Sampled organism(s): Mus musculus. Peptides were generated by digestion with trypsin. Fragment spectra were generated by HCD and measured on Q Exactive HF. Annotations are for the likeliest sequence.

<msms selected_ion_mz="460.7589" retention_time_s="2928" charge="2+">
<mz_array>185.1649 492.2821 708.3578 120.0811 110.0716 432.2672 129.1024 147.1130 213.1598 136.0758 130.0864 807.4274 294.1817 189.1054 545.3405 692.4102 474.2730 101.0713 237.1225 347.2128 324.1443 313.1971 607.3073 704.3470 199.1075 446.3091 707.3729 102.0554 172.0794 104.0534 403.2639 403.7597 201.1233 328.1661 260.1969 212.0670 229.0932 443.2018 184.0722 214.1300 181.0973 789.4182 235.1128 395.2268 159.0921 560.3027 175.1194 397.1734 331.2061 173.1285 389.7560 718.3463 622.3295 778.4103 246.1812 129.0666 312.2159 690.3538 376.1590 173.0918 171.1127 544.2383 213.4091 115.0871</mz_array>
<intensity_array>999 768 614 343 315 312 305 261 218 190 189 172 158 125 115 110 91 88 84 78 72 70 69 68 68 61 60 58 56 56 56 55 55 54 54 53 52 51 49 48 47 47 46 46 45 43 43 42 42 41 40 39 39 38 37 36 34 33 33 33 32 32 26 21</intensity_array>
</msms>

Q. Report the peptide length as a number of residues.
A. 8 residues.

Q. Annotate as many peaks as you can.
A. 147.1130 [y1 +K], 294.1817 [y2 +F], 395.2268 [y3 +T], 492.2821 [y4 +P], 607.3073 [y5 +D], 708.3578 [y6 +T], 807.4274 [y7 +V], 213.1598 [b2 +LV], 129.1024 [y1-H2O], 130.0864 [y1-NH3], 474.2730 [y4-H2O], 789.4182 [y7-H2O], 185.1649 [a2], 171.1127 [int(PT-CO)], 173.1285 [int(VT-CO)], 181.0973 [int(PT-H2O)], 199.1075 [int(PT)], 201.1233 [int(VT)], 120.0811 [immonium F]

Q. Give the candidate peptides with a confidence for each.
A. LVTDPTFK 0.99

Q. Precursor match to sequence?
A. A theoretical m/z of 460.7580 puts the error at +1.9 ppm.

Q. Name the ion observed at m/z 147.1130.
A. The peak at m/z 147.1130 is y1: the last residue (K), charge 1+.